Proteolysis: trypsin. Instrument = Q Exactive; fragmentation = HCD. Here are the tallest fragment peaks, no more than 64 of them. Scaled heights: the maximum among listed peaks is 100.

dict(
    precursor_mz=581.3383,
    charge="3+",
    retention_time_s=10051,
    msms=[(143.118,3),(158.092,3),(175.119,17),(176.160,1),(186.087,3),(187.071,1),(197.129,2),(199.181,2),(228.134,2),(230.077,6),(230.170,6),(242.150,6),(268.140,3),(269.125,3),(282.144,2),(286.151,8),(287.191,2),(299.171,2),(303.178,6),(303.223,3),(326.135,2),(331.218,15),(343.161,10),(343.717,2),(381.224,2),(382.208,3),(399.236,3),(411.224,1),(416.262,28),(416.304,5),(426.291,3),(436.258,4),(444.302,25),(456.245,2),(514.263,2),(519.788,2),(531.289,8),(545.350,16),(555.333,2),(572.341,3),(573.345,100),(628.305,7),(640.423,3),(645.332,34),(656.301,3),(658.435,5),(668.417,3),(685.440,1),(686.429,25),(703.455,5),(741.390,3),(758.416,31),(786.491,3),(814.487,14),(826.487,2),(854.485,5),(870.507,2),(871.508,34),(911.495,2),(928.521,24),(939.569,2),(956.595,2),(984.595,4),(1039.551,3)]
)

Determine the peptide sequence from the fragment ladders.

For the precursor at m/z 581.3383 in charge state 3+, the neutral mass is 1740.993 Da.

Reading the y ions from the C-terminus, with water plus a proton (19.018) as the start:
y1 175.119: +156.101 = R
y2 303.178: +128.059 = Q
y3 416.262: +113.084 = L/I
y4 531.289: +115.027 = D
y5 645.332: +114.043 = N
y6 758.416: +113.084 = L/I
y8 928.521: +170.105 = a mass that would fit A + V, or G + L/I
Gap between the last y ion and the whole peptide (MH+): 813.48 = an unread stretch

b ions in order from the N-terminus, measured from a proton (1.007):
b1 331.218: +330.211 = T with the terminal +229.16
b2 444.302: +113.084 = L/I
b3 573.345: +129.043 = E
b4 686.429: +113.084 = L/I
b5 814.487: +128.058 = Q
b6 871.508: +57.021 = G
b7 984.595: +113.087 = L/I

The peptide assignment is [TMT6plex]-TLELQGLINDLQR, for which the calculated mass is 1740.994 Da. The mass differences alone cannot distinguish L from I.

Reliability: 99%
Marked peaks: y1 = 175.12; y2 = 303.18; y3 = 416.26; y4 = 531.29; y5 = 645.33; y6 = 758.42; y7^2+ = 436.26; y8 = 928.52; b1 = 331.22; b2 = 444.30; b3 = 573.35; b4 = 686.43; b5 = 814.49; b6 = 871.51; b7 = 984.60; y1-17 = 158.09; y2-17 = 286.15; y3-17 = 399.24; y4-17 = 514.26; y5-17 = 628.31; y6-17 = 741.39; y8-17 = 911.50; y9-17 = 1039.55; y9-18^2+ = 519.79; b2-18 = 426.29; b3-18 = 555.33; b4-18 = 668.42; b6-17 = 854.49; a1 = 303.22; a2 = 416.30; a3 = 545.35; a4 = 658.44; a5 = 786.49; a7 = 956.60; int. QG = 186.09; int. IN = 228.13; int. ND = 230.08; int. LQ = 242.15; int. LQG = 299.17; int. IND = 343.16; int. LIND = 456.25; whole tag = 230.17